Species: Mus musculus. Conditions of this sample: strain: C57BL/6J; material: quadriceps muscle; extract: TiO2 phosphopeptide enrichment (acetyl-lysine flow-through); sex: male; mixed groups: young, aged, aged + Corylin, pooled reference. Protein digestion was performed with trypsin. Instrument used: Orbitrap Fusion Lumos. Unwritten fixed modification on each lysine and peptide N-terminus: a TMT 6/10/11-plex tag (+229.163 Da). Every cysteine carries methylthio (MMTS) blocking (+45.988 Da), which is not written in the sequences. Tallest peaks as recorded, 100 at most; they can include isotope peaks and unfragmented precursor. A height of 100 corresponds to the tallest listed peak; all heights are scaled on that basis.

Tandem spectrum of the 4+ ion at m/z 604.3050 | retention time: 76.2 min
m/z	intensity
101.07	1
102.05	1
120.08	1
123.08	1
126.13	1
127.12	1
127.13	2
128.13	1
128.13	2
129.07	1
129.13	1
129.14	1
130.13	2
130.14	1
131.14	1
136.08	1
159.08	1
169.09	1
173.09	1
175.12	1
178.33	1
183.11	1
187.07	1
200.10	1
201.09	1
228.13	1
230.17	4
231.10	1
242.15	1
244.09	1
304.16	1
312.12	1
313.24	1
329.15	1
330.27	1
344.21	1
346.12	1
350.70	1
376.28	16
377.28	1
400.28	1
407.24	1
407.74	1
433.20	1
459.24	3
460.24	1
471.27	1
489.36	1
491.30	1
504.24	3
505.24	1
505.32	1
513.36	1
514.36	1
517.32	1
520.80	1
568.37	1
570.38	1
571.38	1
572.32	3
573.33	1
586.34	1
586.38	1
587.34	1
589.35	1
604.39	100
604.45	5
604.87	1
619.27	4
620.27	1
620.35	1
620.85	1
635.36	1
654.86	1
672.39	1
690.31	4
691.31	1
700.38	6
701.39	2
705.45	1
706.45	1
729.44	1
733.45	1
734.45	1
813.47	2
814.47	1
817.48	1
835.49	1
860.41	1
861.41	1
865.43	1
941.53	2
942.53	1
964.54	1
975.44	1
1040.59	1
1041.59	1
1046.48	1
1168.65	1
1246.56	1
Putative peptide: NDLQLQVQAEADGLADAEER (prob. 0.99)
PTMs: only the fixed ones
Molecular formula: C97[13C]4H165N28[15N]O39
Theoretical neutral mass: 2413.1924 Da
Precursor error: -0.6 ppm
Explained intensity: 30%
Bonds covered: 17 of 19
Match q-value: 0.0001
Species: Mus musculus
Neutral mass: 2413.191 Da
Order taken from the database: A9-E10, G13-L14
Peak identities: 175.12 y1; 304.16 y2; 433.20 y3; 504.24 y4; 619.27 y5; 690.31 y6; 860.41 y8; 975.44 y9; 1046.48 y10; 1246.56 y12; 344.21 b1; 459.24 b2; 572.32 b3; 700.38 b4; 813.47 b5; 941.53 b6; 1040.59 b7; 1168.65 b8; 672.39 a4; 242.15 int. GLA; 244.09 int. ADG; 329.15 int. QAE; 101.07 Imm-Q; 102.05 Imm-E; 230.17 intact tag; 126.13 tag reporter; 127.12 tag reporter; 127.13 tag reporter; 128.13 tag reporter; 128.13 tag reporter; 129.13 tag reporter; 129.14 tag reporter; 130.13 tag reporter; 130.14 tag reporter; 131.14 tag reporter; 460.24 b2 13C; 505.24 y4 13C; 573.33 b3 13C; 620.27 y5 13C; 691.31 y6 13C; 701.39 b4 13C; 814.47 b5 13C; 861.41 y8 13C; 942.53 b6 13C; 1041.59 b7 13C